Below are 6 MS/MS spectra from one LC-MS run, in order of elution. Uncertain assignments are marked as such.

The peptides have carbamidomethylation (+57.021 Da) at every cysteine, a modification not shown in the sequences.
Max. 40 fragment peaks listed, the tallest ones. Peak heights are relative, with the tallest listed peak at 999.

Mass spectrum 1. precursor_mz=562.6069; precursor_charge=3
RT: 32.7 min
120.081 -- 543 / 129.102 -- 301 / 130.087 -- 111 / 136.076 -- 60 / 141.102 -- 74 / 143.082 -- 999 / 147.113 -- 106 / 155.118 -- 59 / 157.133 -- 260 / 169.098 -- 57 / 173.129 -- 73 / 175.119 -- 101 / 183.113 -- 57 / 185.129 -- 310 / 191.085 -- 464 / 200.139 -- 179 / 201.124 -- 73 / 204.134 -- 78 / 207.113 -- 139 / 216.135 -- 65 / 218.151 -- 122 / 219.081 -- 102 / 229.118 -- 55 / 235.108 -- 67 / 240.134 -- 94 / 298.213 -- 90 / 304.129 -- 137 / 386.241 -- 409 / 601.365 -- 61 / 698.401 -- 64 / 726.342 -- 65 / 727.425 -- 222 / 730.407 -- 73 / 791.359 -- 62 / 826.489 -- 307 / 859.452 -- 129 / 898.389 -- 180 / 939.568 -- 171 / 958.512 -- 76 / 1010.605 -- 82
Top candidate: SMSSFSTVEESKPAAK, high, 99%
Chemical formula: C71H116N18O27S; Calculated monoisotopic mass: 1684.7978 Da; Bond coverage: 8 of 15; Taxon: Proteus mirabilis; Termini: one end was not made by the enzyme
What each peak is: F immonium (120.081), y1-H2O (129.102), y1-NH3 (130.087), y1 (147.113), a2 (191.085), y2-H2O (200.139), y2-NH3 (201.124), y2 (218.151), b2 (219.081), internal PAA (240.134), y4 (386.241), y6 (601.365), y7 (730.407), y8 (859.452), y9 (958.512)

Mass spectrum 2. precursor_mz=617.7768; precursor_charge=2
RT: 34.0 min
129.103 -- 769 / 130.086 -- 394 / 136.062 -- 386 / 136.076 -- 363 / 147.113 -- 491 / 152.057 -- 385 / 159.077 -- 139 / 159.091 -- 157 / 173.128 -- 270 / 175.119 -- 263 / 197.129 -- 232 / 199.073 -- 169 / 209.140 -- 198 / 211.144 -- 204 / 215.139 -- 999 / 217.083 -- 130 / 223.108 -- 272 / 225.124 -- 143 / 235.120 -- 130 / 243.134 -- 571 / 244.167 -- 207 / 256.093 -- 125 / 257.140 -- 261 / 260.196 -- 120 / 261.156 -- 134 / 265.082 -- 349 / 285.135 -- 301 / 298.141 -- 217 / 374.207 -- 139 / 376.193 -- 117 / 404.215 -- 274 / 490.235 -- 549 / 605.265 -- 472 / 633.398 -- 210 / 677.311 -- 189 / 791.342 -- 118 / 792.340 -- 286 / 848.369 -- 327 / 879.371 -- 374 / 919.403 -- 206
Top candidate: ESVAGWN[Deamidated]NSGGR, high, 98%
Chemical formula: C50H75N17O20; Calculated monoisotopic mass: 1233.5374 Da; Bond coverage: 8 of 11; Taxon: Proteus mirabilis
What each peak is: W immonium (159.091), y1 (175.119), b2-H2O (199.073), b2 (217.083), b3-H2O (298.141), y4 (376.193), y5 (490.235), y6 (605.265), y7 (791.342), y8 (848.369), y9 (919.403)

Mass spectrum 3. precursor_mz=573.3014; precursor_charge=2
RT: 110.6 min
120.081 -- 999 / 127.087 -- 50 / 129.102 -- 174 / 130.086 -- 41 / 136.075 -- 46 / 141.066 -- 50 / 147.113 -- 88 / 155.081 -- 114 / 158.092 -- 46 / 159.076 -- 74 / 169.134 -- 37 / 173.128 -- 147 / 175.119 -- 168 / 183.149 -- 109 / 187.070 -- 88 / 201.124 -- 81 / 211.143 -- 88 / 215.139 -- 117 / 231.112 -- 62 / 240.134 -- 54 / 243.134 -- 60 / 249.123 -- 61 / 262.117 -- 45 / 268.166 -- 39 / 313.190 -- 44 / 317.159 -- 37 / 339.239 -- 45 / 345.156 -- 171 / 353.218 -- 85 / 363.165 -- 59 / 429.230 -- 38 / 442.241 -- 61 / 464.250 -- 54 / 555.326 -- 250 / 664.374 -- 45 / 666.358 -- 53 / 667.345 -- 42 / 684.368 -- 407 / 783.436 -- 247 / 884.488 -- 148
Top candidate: GGFTVELN[Ammonia-loss]GIR, medium, 70%
What each peak is: F immonium (120.081), y1-NH3 (158.092), internal TV-CO (173.128), y1 (175.119), internal TV (201.124), internal EL-CO (215.139), internal FT-H2O (231.112), internal EL (243.134), internal FT (249.123), b3 (262.117), b4-H2O (345.156), b4 (363.165), y4 (442.241), y5 (555.326), y6-H2O (666.358), y6-NH3 (667.345), y6 (684.368), y7 (783.436), y8 (884.488)

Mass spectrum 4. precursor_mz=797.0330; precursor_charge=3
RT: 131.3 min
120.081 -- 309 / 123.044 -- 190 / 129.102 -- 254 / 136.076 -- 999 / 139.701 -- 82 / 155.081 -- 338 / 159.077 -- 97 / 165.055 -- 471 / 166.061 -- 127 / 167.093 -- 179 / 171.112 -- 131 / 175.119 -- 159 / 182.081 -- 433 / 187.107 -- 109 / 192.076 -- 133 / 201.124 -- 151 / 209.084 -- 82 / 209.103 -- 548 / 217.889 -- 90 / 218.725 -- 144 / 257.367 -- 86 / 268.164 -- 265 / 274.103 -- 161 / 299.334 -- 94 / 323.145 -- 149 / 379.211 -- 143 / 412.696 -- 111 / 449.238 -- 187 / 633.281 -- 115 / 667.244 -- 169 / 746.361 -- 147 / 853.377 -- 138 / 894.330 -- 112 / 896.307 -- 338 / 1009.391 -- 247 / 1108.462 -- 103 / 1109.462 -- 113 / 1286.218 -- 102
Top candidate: AHNDNDGGDLVYFQGHISPGIY, fairly high, 90%
Chemical formula: C106H149N29O35; Calculated monoisotopic mass: 2388.0771 Da; Bond coverage: 8 of 21; Taxon: Proteus mirabilis; Termini: one end was not made by the enzyme
What each peak is: F immonium (120.081), Y immonium (136.076), internal PG (155.081), internal GI (171.112), y1 (182.081), internal IS (201.124), b2 (209.103), internal PGI (268.164), b3 (323.145), y4 (449.238), b6 (667.244), b9 (896.307), b10 (1009.391), b11 (1108.462), b11+i (1109.462)

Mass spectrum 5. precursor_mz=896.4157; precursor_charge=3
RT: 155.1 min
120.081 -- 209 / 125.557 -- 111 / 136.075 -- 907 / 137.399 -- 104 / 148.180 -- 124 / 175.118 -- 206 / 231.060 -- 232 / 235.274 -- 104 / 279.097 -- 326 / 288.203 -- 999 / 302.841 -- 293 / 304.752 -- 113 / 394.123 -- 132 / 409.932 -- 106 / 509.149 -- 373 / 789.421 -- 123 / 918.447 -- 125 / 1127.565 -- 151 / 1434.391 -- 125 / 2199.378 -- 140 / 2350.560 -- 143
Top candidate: DDYDILYSGAEGYVAHECIIDIR, fairly high, 90%
Chemical formula: C118H175N29O41S; Calculated monoisotopic mass: 2686.2221 Da; Bond coverage: 6 of 22; Taxon: Proteus mirabilis
What each peak is: Y immonium (136.075), y1 (175.118), b2 (231.060), internal DY (279.097), y2 (288.203), b3 (394.123), b4 (509.149), y6 (789.421)

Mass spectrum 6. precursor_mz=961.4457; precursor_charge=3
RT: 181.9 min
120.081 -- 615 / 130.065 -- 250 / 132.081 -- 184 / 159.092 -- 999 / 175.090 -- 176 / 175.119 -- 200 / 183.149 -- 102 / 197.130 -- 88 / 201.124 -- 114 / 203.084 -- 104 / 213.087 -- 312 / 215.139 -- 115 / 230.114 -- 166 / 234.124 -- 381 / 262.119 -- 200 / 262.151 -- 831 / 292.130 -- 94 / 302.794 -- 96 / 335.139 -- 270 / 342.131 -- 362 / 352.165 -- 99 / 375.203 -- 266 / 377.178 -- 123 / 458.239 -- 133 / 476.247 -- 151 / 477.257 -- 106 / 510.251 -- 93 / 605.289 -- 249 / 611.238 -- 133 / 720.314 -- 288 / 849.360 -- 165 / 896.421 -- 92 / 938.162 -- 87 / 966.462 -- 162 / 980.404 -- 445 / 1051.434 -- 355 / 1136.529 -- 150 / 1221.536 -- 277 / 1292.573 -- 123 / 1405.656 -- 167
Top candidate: NGFSGFIDPLSPDELAGLAMEDEVDSR via the M+1 peak, medium, 80%; or N[Deamidated]GFSGFIDPLSPDELAGLAMEDEVDSR, very low, 15%
The extra dalton could be deamidation or an isotope peak.
Taxon: Proteus mirabilis
What each peak is for the first candidate: F immonium (120.081), internal AM-CO (175.090), y1 (175.119), internal LS (201.124), internal AM (203.084), internal DP (213.087), y4-NH3^2 (230.114), y2 (262.151), internal GFS (292.130), internal PDE (342.131), y3 (377.178), y4-H2O (458.239), y4 (476.247), y5 (605.289), y6 (720.314), y7 (849.360), y8 (980.404), y9 (1051.434), y21^2 (1136.529), y11 (1221.536), y12 (1292.573), y13 (1405.656)

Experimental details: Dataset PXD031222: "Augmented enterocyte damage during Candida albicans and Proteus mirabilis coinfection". The study's record names Candida albicans and Proteus mirabilis HI4320. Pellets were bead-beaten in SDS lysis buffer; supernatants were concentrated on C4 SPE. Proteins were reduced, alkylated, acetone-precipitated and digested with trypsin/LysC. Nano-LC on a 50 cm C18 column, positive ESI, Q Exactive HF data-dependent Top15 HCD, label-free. Digestion enzyme: trypsin. Instrument of acquisition: Q Exactive HF.